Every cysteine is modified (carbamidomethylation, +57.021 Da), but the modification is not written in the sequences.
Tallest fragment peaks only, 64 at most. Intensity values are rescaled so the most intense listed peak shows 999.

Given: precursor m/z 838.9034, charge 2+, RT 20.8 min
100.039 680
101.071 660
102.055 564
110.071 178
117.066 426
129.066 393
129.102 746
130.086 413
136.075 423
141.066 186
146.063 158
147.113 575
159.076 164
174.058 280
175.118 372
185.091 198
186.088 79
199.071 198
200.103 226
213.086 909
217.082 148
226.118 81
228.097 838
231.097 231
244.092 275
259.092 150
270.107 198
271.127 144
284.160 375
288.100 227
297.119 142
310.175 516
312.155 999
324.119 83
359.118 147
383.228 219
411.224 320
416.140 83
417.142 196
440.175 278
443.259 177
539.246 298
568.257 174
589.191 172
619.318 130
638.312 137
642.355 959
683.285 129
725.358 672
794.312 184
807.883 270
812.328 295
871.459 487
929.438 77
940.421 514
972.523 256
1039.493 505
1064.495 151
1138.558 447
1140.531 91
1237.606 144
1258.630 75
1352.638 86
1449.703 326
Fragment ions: 147.113 -> y(1) +K, 310.175 -> y(2) +Y, 568.257 -> y(4) +EE, 683.285 -> y(5) +D, 812.328 -> y(6) +E, 940.421 -> y(7) +K, 1039.493 -> y(8) +V, 1138.558 -> y(9) +V, 619.318 -> y(10)²⁺ +V, 1352.638 -> y(11) +D, 1449.703 -> y(12) +P, 725.358 -> y(12)²⁺, 100.039 -> b(1) +[+42.0106]-G, 228.097 -> b(2) +Q, 440.175 -> b(4) +PD, 539.246 -> b(5) +V, 638.312 -> b(6) +V, 129.102 -> y(1)-H2O, 130.086 -> y(1)-NH3, 794.312 -> y(6)-H2O, 200.103 -> a(2), 312.155 -> int(PDV), 411.224 -> int(PDVV), 101.071 -> immonium Q, 102.055 -> immonium E, 136.075 -> immonium Y
What it could be:
#1 [+42.0106]-GQPDVVVKEDEEYK	firm
Chemical formula: C73H113N17O28
Monoisotopic mass: 1675.7941 Da
Precursor error: -1.1 ppm
Intensity explained: 55%
Bonds covered: 12 of 13
Source protein: Acetyl-CoA acetyltransferase, mitochondrial (ACAT1, P24752)
Location: 244-257
Taxon: Homo sapiens
Order not shown by the fragments: none

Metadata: Sample from Homo sapiens. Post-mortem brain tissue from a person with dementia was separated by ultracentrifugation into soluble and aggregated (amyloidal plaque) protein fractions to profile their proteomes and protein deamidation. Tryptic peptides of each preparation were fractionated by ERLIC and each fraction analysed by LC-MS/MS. Experimental condition: run type: fraction series; material: post-mortem brain tissue; clinical group: dementia; fraction: ERLIC fraction 14. Digestion protease: trypsin. The fragmentation method was HCD.